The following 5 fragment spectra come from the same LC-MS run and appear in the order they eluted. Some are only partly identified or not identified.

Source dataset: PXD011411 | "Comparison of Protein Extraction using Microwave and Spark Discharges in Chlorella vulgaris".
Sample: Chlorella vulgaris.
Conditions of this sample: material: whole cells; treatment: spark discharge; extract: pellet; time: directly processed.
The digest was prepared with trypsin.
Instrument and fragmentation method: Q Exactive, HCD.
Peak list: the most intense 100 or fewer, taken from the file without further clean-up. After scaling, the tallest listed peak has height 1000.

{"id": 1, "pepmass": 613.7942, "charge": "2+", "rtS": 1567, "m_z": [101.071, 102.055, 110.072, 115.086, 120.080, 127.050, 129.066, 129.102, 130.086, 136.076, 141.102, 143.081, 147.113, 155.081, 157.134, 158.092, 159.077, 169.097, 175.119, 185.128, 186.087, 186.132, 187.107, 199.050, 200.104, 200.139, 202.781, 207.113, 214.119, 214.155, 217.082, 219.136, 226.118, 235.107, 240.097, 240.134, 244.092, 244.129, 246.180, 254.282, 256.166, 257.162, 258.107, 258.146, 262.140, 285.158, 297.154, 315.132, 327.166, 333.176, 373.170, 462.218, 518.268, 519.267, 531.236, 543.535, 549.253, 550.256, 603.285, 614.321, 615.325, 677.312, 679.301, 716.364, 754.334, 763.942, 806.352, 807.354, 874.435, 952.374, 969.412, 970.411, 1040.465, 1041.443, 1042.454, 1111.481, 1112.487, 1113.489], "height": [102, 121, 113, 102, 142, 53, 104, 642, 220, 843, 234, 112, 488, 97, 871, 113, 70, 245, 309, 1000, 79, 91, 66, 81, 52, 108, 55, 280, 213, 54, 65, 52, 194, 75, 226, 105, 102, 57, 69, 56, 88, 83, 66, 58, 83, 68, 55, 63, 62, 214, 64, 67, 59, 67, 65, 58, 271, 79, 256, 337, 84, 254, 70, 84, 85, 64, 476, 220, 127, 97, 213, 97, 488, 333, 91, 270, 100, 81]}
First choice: LAAYEQSEADK at M+2 (0.99)
Modified residues: none
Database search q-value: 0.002
Identified fragments:
* 101.071 = imm Q
* 102.055 = imm E
* 115.086 = int AA-CO
* 129.102 = y1-H2O
* 130.086 = y1-NH3
* 136.076 = imm Y
* 143.081 = int AA
* 147.113 = y1
* 157.134 = a2
* 185.128 = b2
* 186.132 = b2 iso1
* 207.113 = int AY-CO
* 217.082 = int SE
* 235.107 = int AY
* 240.097 = int EQ-H2O
* 244.129 = y2-H2O
* 256.166 = b3
* 258.107 = int EQ
* 262.140 = y2
* 333.176 = y3
* 462.218 = y4
* 531.236 = y5-H2O
* 549.253 = y5
* 550.256 = y5 iso1
* 677.312 = y6
* 806.352 = y7
* 807.354 = y7 iso1
* 952.374 = y8-NH3
* 969.412 = y8
* 970.411 = y8 iso1
* 1040.465 = y9
* 1111.481 = y10
* 1112.487 = y10 iso1
* 1113.489 = y10 iso2

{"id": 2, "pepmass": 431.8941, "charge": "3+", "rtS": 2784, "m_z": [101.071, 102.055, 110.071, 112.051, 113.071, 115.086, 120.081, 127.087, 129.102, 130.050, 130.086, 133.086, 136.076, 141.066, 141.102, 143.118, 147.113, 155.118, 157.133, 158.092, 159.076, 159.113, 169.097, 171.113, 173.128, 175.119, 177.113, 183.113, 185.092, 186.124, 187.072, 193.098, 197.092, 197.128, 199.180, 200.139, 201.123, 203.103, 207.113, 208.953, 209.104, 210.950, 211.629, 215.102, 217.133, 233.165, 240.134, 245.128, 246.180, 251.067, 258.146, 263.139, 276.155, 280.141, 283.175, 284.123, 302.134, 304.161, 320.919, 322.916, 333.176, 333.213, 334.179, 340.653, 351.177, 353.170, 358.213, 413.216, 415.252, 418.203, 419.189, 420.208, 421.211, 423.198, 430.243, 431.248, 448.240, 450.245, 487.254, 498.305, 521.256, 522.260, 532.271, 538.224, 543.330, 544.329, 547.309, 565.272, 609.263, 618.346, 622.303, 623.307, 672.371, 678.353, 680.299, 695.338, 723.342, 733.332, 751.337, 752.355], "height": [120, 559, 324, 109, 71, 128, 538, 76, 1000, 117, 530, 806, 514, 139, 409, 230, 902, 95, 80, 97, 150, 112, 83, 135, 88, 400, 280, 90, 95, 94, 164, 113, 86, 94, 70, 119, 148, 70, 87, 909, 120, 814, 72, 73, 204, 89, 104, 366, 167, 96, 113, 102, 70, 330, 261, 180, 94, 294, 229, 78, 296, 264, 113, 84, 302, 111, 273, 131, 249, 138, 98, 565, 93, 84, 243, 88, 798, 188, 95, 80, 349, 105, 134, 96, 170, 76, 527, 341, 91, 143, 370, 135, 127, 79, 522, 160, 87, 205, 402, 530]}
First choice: [+57.0215]-KPFLETTSGEK (0.80) / K[+57.0215]PFLETTSGEK (0.05)
The site of the modification is ambiguous.
Identified fragments (first sequence):
* 102.055 = imm E
* 120.081 = imm F
* 129.102 = y1-H2O
* 130.086 = y1-NH3
* 133.086 = b2-H2O++
* 147.113 = y1
* 186.124 = b1
* 207.113 = b3-NH3++
* 258.146 = y2-H2O
* 276.155 = y2
* 283.175 = b2
* 333.176 = y3
* 334.179 = y3 iso1
* 358.213 = int PFL
* 413.216 = b3-NH3
* 420.208 = y4
* 421.211 = y4 iso1
* 430.243 = b3
* 431.248 = b3 iso1
* 487.254 = int PFLE
* 521.256 = y5
* 522.260 = y5 iso1
* 543.330 = b4
* 544.329 = b4 iso1
* 622.303 = y6
* 623.307 = y6 iso1
* 672.371 = b5
* 733.332 = y7-H2O

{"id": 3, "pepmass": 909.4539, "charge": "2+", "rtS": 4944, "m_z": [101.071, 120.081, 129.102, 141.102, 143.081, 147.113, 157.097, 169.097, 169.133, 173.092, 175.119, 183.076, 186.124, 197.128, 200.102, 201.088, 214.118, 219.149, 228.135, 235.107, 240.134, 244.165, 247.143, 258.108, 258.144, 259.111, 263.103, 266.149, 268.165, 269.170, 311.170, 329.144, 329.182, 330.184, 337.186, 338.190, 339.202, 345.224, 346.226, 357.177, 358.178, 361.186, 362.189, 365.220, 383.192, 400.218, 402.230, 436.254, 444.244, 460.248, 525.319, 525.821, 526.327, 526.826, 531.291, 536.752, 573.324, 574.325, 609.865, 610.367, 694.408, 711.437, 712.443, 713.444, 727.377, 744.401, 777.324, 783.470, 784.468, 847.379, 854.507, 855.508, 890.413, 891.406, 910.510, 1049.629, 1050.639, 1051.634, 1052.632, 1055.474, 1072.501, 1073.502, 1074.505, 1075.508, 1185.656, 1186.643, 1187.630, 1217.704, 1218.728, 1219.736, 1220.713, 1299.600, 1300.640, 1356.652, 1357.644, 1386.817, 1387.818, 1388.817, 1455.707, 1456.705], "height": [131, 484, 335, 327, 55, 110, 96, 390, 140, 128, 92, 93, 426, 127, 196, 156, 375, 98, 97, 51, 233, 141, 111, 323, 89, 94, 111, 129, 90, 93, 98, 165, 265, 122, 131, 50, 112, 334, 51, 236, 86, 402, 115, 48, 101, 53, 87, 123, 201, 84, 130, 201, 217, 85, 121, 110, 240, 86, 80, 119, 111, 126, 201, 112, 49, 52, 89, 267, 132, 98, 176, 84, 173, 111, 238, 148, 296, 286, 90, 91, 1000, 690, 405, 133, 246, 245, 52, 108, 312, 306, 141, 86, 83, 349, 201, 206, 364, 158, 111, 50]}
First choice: NVFVGNLPQGSNEDGLR at M+2 (0.99)
Modified residues: none
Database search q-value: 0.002
Identified fragments:
* 101.071 = imm Q
* 120.081 = imm F
* 175.119 = y1
* 186.124 = a2
* 214.118 = b2
* 339.202 = int LPQ
* 345.224 = y3
* 346.226 = y3 iso1
* 361.186 = b3
* 362.189 = b3 iso1
* 460.248 = b4
* 536.752 = y10++
* 727.377 = b7-NH3
* 744.401 = b7
* 847.379 = y8
* 1055.474 = y10-NH3
* 1072.501 = y10
* 1073.502 = y10 iso1
* 1074.505 = y10 iso2
* 1075.508 = y10 iso3
* 1356.652 = b13
* 1357.644 = b13 iso1
* 1455.707 = y14
* 1456.705 = y14 iso1

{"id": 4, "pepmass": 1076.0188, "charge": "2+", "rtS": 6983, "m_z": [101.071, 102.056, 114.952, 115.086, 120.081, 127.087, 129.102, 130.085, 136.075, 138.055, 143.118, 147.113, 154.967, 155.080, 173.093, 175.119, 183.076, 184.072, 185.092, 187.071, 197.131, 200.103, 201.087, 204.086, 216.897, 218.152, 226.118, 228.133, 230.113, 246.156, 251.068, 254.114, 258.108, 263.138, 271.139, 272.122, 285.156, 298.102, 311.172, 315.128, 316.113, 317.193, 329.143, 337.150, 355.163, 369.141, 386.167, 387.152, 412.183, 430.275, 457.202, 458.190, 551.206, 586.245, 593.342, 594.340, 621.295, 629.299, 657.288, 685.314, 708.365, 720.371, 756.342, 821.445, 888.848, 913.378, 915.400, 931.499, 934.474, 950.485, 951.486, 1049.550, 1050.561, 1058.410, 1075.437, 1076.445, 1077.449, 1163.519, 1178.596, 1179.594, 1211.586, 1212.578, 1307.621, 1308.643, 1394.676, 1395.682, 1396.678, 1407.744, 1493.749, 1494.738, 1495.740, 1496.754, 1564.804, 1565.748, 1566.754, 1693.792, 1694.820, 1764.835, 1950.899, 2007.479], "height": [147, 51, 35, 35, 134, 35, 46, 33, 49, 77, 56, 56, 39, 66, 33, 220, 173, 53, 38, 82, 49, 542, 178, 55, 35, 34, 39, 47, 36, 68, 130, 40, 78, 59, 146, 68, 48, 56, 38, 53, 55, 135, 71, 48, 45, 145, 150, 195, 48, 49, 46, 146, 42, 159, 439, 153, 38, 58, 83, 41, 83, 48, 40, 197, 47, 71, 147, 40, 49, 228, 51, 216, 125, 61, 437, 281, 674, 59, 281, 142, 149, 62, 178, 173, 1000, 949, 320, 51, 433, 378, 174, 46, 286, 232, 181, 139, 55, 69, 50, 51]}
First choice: AQADAEAVSEEVELDYLAAR at M+1 (0.99)
Modified residues: none
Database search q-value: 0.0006
Identified fragments:
* 101.071 = imm Q
* 102.056 = imm E
* 136.075 = imm Y
* 173.093 = int AE-CO
* 175.119 = y1
* 183.076 = b2-NH3
* 187.071 = int AD
* 200.103 = b2
* 201.087 = int AE
* 246.156 = y2
* 254.114 = b3-NH3
* 258.108 = int ADA
* 271.139 = b3
* 272.122 = int AEA
* 298.102 = int DAE-H2O
* 315.128 = int QAD
* 316.113 = int DAE
* 317.193 = y3
* 369.141 = b4-NH3
* 386.167 = b4
* 387.152 = int ADAE
* 430.275 = y4
* 457.202 = b5
* 586.245 = b6
* 593.342 = y5
* 657.288 = b7
* 708.365 = y6
* 756.342 = b8
* 821.445 = y7
* 950.485 = y8
* 951.486 = y8 iso1
* 1049.550 = y9
* 1050.561 = y9 iso1
* 1178.596 = y10
* 1179.594 = y10 iso1
* 1307.621 = y11
* 1394.676 = y12
* 1395.682 = y12 iso1
* 1396.678 = y12 iso2
* 1493.749 = y13
* 1564.804 = y14
* 1693.792 = y15
* 1764.835 = y16
* 1950.899 = y18

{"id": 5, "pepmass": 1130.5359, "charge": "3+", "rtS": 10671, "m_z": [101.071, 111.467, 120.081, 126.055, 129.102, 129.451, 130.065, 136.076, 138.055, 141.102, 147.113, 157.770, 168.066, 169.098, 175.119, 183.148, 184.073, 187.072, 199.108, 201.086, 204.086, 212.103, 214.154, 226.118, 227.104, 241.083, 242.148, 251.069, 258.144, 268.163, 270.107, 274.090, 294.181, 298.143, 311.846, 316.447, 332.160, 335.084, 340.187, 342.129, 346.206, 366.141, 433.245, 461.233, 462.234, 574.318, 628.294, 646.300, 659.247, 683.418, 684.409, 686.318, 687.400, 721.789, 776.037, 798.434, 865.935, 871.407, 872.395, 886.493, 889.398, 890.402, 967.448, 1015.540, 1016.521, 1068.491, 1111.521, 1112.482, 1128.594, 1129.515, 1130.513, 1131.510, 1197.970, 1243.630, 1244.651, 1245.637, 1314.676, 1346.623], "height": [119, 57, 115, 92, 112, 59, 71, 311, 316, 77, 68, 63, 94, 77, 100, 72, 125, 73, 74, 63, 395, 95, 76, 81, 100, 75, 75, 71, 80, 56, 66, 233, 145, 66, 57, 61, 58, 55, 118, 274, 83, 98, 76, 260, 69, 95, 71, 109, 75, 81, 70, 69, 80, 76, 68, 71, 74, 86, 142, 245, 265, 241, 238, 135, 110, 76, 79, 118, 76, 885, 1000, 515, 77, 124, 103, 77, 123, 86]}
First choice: QM[+15.9949]LGESLNPEDAEAAEEELADLEAQLLDAQK at M+3 (0.90)
Modified residues: oxidation on M2
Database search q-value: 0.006
Identified fragments:
* 101.071 = a1
* 129.102 = y1-H2O
* 147.113 = y1
* 212.103 = b2-CH4SO
* 258.144 = y2-NH3
* 342.129 = int PED
* 346.206 = y3
* 461.233 = y4
* 462.234 = y4 iso1
* 574.318 = y5
* 687.400 = y6
* 798.434 = y7-NH3
* 871.407 = b8-H2O
* 886.493 = y8
* 889.398 = b8
* 890.402 = b8 iso1
* 1015.540 = y9
* 1243.630 = y11
* 1314.676 = y12